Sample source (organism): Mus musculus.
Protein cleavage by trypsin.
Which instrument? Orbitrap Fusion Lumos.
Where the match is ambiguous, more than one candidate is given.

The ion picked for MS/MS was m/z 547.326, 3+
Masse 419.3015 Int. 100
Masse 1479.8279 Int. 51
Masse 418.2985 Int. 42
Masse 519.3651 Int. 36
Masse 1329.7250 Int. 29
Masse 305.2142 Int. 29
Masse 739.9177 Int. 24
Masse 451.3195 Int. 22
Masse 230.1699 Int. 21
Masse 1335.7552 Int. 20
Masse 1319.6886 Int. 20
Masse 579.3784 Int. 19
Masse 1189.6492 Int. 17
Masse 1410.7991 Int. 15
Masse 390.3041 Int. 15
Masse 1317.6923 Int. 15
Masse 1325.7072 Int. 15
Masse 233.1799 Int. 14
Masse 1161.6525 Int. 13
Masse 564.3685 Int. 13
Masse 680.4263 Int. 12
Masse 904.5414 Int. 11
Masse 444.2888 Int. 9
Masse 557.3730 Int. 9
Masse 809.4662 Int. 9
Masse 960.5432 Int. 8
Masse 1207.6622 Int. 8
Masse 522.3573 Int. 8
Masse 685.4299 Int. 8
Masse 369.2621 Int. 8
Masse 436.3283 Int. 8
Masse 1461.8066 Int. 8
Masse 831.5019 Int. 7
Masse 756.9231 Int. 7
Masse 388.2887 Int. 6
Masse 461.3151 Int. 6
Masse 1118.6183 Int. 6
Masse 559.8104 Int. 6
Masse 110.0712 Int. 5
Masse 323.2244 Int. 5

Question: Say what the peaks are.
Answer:
y1	451.3195
y2	522.3573
y3	579.3784
y4	680.4263
y5	809.4662
b1	461.3151
b4	831.5019
b5	960.5432
b7	1118.6183
b7^2	559.8104
b8	1189.6492
y8-H2O	1161.6525
b2-NH3	557.3730
b3-NH3	685.4299
tag ion	305.2142

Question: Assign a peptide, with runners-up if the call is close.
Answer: (tmtpro)-RLQEETGAK(tmtpro)
Posterior probability: 0.99
Other possibilities: none

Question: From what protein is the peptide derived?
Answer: KH domain-containing, RNA-binding, signal transduction-associated protein 1 (Khdrbs1, Q60749), residues 186 to 194; the same sequence is also encoded elsewhere (other genes: 1).

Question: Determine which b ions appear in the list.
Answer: b1, b4, b5, b7 and b8.